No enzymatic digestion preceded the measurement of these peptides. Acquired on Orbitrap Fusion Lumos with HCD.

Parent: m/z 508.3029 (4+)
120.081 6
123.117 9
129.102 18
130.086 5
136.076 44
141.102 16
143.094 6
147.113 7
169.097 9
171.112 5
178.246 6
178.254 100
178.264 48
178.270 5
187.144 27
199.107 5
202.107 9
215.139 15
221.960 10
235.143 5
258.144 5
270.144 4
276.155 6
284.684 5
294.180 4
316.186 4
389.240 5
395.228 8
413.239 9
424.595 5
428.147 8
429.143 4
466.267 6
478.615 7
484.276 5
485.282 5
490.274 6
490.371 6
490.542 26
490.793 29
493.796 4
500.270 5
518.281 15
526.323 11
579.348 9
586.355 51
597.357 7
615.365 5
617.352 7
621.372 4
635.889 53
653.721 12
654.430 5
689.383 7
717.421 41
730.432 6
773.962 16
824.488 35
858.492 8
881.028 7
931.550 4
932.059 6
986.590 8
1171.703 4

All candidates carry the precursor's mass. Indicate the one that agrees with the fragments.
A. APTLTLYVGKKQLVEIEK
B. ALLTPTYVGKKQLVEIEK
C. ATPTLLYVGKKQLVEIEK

Option: A; peptide: APTLTLYVGKKQLVEIEK.

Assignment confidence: almost certain, 99%
Marked peaks:
y11++: 635.889
y10++: 586.355
imm. Y: 136.076
y12++: 717.421
y14++: 824.488
y17++++ isotope: 490.793
int TL-CO: 187.144
y17++++: 490.542
y1-H2O: 129.102
y13++: 773.962
a2: 141.102
y4: 518.281
int TL: 215.139
y17+++: 653.721
int PTLTL: 526.323
b2: 169.097
int PTLT: 413.239
b6-H2O: 579.348
y7: 858.492
y8: 986.590
y15++: 881.028
b6: 597.357
int PTLTLY: 689.383
y12+++: 478.615
y5: 617.352
y1: 147.113
y2: 276.155
b5-H2O: 466.267
y6: 730.432
y16++ isotope: 932.059
int PT: 199.107
y2-H2O: 258.144
y1-NH3: 130.086
y8-NH3++: 485.282
int PT-CO: 171.112
b5: 484.276
y3: 389.240
y4-H2O: 500.270
y10: 1171.703
y16+++: 621.372
int TLT: 316.186
y16++: 931.550
b3: 270.144
y8++: 493.796